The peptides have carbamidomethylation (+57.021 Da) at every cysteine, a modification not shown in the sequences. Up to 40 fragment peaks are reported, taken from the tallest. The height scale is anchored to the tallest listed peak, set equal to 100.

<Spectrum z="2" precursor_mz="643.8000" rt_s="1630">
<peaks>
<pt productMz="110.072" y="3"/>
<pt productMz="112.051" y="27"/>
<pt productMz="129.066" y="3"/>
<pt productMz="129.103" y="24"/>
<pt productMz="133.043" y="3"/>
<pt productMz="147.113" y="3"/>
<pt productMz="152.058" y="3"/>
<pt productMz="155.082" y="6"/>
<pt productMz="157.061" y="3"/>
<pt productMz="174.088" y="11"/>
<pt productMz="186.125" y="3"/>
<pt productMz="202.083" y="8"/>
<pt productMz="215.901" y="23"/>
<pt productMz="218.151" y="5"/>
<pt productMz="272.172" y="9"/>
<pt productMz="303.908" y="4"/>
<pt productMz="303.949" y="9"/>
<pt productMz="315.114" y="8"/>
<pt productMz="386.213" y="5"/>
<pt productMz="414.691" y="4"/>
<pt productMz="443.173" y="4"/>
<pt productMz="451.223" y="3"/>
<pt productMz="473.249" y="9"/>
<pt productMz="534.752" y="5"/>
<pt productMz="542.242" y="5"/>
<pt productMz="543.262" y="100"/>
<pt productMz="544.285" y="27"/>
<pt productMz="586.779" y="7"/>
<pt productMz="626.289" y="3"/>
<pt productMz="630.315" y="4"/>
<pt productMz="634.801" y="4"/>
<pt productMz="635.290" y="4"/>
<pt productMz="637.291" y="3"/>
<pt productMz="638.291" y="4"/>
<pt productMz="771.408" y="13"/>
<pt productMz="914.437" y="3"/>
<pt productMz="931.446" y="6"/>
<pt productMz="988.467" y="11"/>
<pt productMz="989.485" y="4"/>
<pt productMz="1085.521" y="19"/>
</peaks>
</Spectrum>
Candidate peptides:
#1 NSPGCQVASNPR 99%
Intensity explained: 66%
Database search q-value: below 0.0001
Protein match: 5'-3' exoribonuclease 2 (Xrn2, Q9DBR1)
Taxon: Mus musculus
Measured neutral mass: 1285.585 Da
Fragment matches:
133.043	C(cam) immonium
155.082	internal PG
174.088	a2
202.083	b2
272.172	y2
315.114	internal PGC
386.213	y3
443.173	internal PGCQ
473.249	y4
534.752	y10-NH3++
542.242	internal PGCQV
543.262	y10++
544.285	y5
586.779	y11++
634.801	p-H2O++
635.290	p-NH3++
771.408	y7
931.446	y8
988.467	y9
1085.521	y10

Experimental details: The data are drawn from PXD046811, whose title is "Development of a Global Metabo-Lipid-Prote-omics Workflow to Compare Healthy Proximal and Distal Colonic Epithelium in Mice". The sample comes from Mus musculus. Proximal and distal colonic epithelium of healthy wild-type mice were compared using a combined metabolomics, lipidomics and proteomics workflow. Each colon region was sampled from four mice in three biopsies each. The proteomics data are label-free. Conditions of this sample: genotype: wild type; health: healthy. The protein sample was treated with trypsin for digestion. Instrument: Q Exactive HF-X (fragmentation by HCD).